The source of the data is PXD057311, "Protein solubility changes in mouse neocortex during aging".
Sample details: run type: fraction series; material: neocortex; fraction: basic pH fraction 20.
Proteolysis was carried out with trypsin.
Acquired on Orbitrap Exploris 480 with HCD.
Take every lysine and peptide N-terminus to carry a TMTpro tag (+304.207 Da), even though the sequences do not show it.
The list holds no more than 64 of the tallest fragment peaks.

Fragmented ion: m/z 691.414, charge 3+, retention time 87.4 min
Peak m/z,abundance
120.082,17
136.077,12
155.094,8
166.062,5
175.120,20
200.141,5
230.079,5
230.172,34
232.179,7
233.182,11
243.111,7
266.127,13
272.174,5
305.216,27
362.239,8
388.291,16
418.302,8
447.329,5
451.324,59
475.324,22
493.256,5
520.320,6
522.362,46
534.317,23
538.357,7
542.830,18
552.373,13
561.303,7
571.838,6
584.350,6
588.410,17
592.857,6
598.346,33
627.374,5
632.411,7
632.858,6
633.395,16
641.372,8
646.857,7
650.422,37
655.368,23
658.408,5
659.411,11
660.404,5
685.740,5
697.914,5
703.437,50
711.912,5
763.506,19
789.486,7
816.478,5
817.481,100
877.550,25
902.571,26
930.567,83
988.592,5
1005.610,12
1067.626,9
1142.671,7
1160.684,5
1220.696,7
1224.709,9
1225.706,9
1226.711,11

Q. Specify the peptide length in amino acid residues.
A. Length: 13 residues.

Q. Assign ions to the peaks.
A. 451.324 [y1 +K], 522.362 [y2 +A], 650.422 [y3 +Q], 763.506 [y4 +I], 877.550 [y5 +N], 1005.610 [y6 +Q], 1142.671 [y7 +H], 571.838 [y7^2+], 362.239 [b1 +G], 475.324 [b2 +L], 588.410 [b3 +L], 703.437 [b4 +D], 817.481 [b5 +N], 930.567 [b6 +L], 1067.626 [b7 +H], 534.317 [b7^2+], 598.346 [b8^2+ +Q], 655.368 [b9^2+ +N], 711.912 [b10^2+ +I], 632.411 [y3-H2O], 633.395 [y3-NH3], 988.592 [y6-NH3], 646.857 [b9-NH3^2+], 447.329 [a2], 789.486 [a5], 902.571 [a6], 685.740 [precursor-NH3^3+], 230.079 [DN internal], 243.111 [QN internal], 266.127 [HQ internal], 493.256 [NLHQ internal], 305.216 [cleaved tag]

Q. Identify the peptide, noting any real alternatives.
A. GLLDNLHQNIQAK
How sure: 99%
Not ruled out: none found

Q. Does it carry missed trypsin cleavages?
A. There are none.

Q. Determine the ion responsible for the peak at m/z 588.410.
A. The ion b3 gives the peak at m/z 588.410; it corresponds to the first 3 residues (GLL), charge 1+.

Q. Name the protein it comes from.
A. Type II inositol 3,4-bisphosphate 4-phosphatase (Inpp4b, Q6P1Y8), residues 790 to 802.

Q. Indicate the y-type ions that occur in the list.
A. y1, y2, y3, y4, y5, y6 and y7.